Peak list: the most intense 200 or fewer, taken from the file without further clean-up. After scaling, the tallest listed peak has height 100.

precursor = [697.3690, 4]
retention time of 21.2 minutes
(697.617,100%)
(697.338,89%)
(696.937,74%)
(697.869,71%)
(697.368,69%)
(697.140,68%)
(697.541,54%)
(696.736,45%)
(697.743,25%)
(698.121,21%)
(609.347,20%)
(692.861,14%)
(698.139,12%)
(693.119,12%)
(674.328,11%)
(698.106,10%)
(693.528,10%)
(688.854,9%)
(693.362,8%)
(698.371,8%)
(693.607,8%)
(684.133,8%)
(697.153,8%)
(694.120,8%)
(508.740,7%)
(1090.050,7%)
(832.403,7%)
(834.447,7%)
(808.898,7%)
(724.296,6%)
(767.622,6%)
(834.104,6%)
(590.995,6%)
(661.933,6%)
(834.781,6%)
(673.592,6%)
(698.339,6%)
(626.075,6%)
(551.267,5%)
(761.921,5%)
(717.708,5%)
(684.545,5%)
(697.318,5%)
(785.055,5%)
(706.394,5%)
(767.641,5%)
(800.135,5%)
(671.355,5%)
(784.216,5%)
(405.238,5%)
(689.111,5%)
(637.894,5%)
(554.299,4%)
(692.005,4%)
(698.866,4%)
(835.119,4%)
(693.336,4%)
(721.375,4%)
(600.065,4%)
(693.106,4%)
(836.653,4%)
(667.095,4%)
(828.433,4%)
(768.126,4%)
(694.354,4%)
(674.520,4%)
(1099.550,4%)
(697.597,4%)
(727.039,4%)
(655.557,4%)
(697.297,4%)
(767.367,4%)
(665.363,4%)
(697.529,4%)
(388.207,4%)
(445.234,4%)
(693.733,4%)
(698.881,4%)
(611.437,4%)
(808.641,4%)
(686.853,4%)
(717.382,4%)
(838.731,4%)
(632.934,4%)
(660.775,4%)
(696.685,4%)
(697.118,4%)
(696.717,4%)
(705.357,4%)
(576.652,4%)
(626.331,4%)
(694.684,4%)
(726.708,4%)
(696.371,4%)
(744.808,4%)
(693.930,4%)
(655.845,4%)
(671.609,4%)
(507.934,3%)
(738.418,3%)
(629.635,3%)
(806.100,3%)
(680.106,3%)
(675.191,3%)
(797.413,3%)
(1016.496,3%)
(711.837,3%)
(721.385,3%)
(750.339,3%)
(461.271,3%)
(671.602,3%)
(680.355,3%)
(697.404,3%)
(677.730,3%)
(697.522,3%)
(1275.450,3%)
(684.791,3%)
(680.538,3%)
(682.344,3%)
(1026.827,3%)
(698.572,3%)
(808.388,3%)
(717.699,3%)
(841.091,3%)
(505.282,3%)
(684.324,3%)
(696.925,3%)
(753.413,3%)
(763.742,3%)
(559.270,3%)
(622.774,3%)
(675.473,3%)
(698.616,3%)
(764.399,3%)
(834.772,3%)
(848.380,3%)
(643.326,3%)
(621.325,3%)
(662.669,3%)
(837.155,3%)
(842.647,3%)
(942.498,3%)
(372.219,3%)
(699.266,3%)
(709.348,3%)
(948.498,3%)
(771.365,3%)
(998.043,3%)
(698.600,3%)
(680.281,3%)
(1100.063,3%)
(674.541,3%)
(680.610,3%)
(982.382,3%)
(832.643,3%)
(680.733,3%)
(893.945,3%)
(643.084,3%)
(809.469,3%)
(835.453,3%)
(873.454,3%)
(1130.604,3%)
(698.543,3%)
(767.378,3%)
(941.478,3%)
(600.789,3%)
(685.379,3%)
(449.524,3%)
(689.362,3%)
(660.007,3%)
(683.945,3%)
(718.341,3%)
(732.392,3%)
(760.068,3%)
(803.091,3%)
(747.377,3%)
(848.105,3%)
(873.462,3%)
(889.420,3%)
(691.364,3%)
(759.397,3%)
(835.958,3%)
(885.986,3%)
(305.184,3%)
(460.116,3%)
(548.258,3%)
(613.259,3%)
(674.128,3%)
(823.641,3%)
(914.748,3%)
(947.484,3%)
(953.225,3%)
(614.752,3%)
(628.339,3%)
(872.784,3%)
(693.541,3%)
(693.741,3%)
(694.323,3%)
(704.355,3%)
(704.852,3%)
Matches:
1. ATNPKNFNETFLKRNSDSLPHRLS - 90%
Mods: none
Theoretical neutral mass: 2785.4260 Da
Precursor error: +7.5 ppm
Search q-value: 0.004
Measured neutral mass: 2785.447 Da
Residues whose order the peaks leave open: A1-N3, P4-N6, F7-E9, L12-D17, S18-L19, P20-S24
Annotation:
* 697.368 = precursor++++
* 609.347 = y5
* 692.861 = precursor-H2O++++
* 693.119 = precursor-H2O++++ 13C
* 693.362 = precursor-NH3++++ 13C
* 693.607 = precursor-NH3++++ 13C2
* 508.740 = b9++
* 834.104 = y21+++
* 590.995 = y15+++
* 761.921 = y13++
* 405.238 = y7++
* 693.106 = precursor-NH3++++
* 727.039 = b19+++ 13C
* 626.331 = b6
* 726.708 = b19+++
* 1016.496 = b9
* 680.355 = b12-H2O++
* 753.413 = y13-NH3++
* 559.270 = b10++
* 809.469 = y7
* 660.007 = b17+++
* 885.986 = y15++
* 305.184 = y5++

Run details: The sample was obtained from Mus musculus. Experimental condition: material: liver; extract: endogenous peptide extract. The experiment did not involve protease digestion of the sample. Instrument | timsTOF HT.